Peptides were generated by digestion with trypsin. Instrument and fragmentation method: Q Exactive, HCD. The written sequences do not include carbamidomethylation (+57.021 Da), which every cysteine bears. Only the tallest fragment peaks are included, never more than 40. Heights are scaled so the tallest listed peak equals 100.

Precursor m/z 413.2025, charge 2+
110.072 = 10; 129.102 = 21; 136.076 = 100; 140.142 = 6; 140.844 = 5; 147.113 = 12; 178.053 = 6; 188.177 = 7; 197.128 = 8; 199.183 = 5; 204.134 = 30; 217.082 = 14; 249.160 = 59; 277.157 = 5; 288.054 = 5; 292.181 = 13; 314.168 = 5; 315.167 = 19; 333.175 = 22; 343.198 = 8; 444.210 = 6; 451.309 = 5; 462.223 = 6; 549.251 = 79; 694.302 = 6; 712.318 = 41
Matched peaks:
147.113 → y1
204.134 → y2
333.175 → y3
462.223 → y4
549.251 → y5
712.318 → y6
277.157 → b2
129.102 → y1-H2O
315.167 → y3-H2O
444.210 → y4-H2O
694.302 → y6-H2O
249.160 → a2
217.082 → int SE
136.076 → imm Y
Putative peptide: LYSEEGK (0.99)
Backbone bonds with an ion: 6 of 6
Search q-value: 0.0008
Measured neutral mass: 824.390 Da
Order not shown by the fragments: none